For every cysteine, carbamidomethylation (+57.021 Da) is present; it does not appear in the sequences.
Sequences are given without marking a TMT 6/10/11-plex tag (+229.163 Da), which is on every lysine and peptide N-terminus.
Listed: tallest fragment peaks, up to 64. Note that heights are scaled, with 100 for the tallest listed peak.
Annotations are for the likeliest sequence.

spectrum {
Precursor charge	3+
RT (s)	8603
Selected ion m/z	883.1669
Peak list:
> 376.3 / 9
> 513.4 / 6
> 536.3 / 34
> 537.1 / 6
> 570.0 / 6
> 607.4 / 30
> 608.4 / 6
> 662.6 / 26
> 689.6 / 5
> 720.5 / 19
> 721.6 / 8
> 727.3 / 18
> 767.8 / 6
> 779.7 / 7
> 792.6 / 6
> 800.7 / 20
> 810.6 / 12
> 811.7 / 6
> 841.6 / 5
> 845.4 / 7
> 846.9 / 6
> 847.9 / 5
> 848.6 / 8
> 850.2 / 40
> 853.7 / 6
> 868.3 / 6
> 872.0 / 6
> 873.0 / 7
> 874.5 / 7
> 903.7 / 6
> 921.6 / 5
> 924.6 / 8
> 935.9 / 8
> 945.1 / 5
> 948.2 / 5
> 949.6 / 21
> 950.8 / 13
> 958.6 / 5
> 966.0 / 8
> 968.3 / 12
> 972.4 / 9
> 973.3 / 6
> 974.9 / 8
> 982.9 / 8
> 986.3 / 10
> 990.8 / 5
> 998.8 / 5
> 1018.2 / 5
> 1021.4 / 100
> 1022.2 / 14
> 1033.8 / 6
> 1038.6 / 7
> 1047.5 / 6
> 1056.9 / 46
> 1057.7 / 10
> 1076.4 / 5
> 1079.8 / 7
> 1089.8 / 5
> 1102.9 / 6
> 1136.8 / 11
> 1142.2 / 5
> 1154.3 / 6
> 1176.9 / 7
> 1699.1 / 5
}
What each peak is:
m/z 376.3: y1
m/z 513.4: b3
m/z 536.3: y2
m/z 537.1: y2 13C
m/z 607.4: y3
m/z 608.4: y3 13C
m/z 662.6: b11²⁺
m/z 720.5: y4
m/z 721.6: y4 13C
m/z 727.3: b12²⁺
m/z 792.6: b6-H2O
m/z 800.7: b13²⁺
m/z 810.6: b6
m/z 811.7: b6 13C
m/z 848.6: y5
m/z 850.2: b14²⁺
m/z 949.6: y6
m/z 1021.4: b17²⁺
m/z 1056.9: b18²⁺
m/z 1136.8: b19²⁺
m/z 1699.1: b14
Potential peptides:
1) IVAPTVSQINAEFVTQLACK: 0.99
Calculated mass: 2646.4821 Da
Precursor error: -1.2 ppm
Intensity explained: 60%
Backbone bonds with an ion: 11 of 19
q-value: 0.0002
From protein: RNA helicase aquarius (AQR, O60306)
Protein positions: 10-29
Order not shown by the fragments: I1-A3, P4-V6, S7-A11

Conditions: Derived from Homo sapiens. Proteins were digested with trypsin. MS instrument: Orbitrap Fusion Lumos | fragmentation: CID. Fragment tolerance: 0.5 m/z.